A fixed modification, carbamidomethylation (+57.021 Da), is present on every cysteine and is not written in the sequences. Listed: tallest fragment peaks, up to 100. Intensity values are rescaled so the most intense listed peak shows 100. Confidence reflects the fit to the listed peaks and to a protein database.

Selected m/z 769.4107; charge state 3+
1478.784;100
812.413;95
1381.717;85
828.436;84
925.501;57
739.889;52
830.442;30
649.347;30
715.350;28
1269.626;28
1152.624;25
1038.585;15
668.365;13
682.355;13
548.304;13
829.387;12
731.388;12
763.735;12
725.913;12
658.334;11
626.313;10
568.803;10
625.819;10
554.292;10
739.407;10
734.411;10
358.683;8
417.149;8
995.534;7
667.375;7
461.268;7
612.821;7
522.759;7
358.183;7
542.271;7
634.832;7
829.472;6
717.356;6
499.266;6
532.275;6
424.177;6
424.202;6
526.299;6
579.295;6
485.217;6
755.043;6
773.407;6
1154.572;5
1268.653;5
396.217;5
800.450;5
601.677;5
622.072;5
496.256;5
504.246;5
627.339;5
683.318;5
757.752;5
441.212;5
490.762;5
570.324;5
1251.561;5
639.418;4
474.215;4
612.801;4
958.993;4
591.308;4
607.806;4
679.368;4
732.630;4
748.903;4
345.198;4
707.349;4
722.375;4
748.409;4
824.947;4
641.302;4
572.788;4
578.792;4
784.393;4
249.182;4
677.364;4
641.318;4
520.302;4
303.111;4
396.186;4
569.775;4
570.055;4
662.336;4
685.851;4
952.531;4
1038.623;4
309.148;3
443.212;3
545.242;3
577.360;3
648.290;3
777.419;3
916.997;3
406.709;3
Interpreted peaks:
303.111: internal CAA
358.183: b7²⁺
406.709: y8²⁺
461.268: y5
474.215: b4
545.242: b5
548.304: y6
554.292: internal PAGTNI
568.803: b12-H2O²⁺
625.819: b13-H2O²⁺
626.313: b13-NH3²⁺
627.339: y12²⁺
634.832: b13²⁺
641.302: b6-NH3
649.347: y7
658.334: b6
682.355: b14-H2O²⁺
715.350: b7
731.388: y15-NH3²⁺
739.407: b15-NH3²⁺
739.889: y15²⁺
763.735: precursor-NH3³⁺
812.413: y8
824.947: y17²⁺
828.436: b8
916.997: y19²⁺
925.501: b9
952.531: y20²⁺
1038.585: y10
1152.624: y11
1268.653: b13
1381.717: b14
1478.784: y15
Peptide: KNCAALGIPAGTNIIYTSSVAGK (confidence 99%)
Modified residues: only the fixed ones | Molecular formula: C100H168N28O32S | Monoisotopic mass: 2305.2100 Da | Precursor error: +0.1 ppm | Bonds covered: 15 of 22 | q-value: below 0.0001 | Protein: TonB-dependent outer membrane receptor ChvT (chvT, A0A0H3CCA6) | Species: Caulobacter vibrioides | Observed mass: 2305.210 Da | Cleavage: one end was not made by the enzyme

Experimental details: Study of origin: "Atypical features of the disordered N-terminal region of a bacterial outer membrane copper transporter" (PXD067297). Taxon: Caulobacter vibrioides NA1000. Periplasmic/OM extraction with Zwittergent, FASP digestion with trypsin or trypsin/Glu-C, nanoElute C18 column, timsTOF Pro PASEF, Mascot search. Sample conditions: strain: NA1000; medium: PYE. Protease used: trypsin. The data come from timsTOF Pro.